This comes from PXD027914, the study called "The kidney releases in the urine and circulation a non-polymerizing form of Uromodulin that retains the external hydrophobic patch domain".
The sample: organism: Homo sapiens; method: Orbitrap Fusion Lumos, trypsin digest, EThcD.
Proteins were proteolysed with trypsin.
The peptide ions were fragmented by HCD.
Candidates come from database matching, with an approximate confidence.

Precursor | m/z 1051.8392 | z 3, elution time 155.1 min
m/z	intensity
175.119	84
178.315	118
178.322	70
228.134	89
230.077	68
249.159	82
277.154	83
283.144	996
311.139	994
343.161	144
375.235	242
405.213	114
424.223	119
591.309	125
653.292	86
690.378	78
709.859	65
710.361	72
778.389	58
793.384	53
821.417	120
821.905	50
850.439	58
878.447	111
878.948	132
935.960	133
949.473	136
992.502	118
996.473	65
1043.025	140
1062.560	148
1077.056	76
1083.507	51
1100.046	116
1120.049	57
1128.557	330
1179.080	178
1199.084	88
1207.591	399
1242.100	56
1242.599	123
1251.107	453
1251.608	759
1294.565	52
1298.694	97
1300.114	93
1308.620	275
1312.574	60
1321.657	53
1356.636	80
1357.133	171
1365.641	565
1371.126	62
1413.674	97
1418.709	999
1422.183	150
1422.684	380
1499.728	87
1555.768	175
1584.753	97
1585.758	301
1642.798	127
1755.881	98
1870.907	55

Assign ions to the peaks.
y1 175.119; y3 375.235; y5 591.309; y6 690.378; y7 821.417; y8 949.473; y9 1062.560; y11 1321.657; y12 1418.709; y12²⁺ 709.859; y13 1555.768; y13²⁺ 778.389; y14 1642.798; y14²⁺ 821.905; y15 1755.881; y15²⁺ 878.447; y16 1870.907; y16²⁺ 935.960; y17²⁺ 992.502; y18²⁺ 1043.025; y19²⁺ 1100.046; y20²⁺ 1128.557; y21²⁺ 1179.080; y22²⁺ 1207.591; y23²⁺ 1251.107; y24²⁺ 1308.620; y25²⁺ 1365.641; y26²⁺ 1422.183; b2 311.139; b3 424.223; b5 653.292; y20-NH3²⁺ 1120.049; y22-NH3²⁺ 1199.084; y23-H2O²⁺ 1242.100; y23-NH3²⁺ 1242.599; y24-NH3²⁺ 1300.114; y25-H2O²⁺ 1356.636; y25-NH3²⁺ 1357.133; y26-NH3²⁺ 1413.674; a2 283.144; internal-IN 228.134; internal-ND 230.077; internal-YI-CO 249.159; internal-YI 277.154; internal-IND 343.161; y12²⁺ iso1 710.361; y15²⁺ iso1 878.948; y23²⁺ iso1 1251.608; y26²⁺ iso1 1422.684

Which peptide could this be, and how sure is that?
FYINDSGTGNTLDLSHPC[+57.0215]VLQMVTDSLR (0.99)

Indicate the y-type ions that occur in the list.
y1, y3, y5, y6, y7, y8, y9, y11, y12, y13, y14, y15, y16, y17, y18, y19, y20, y21, y22, y23, y24, y25 and y26.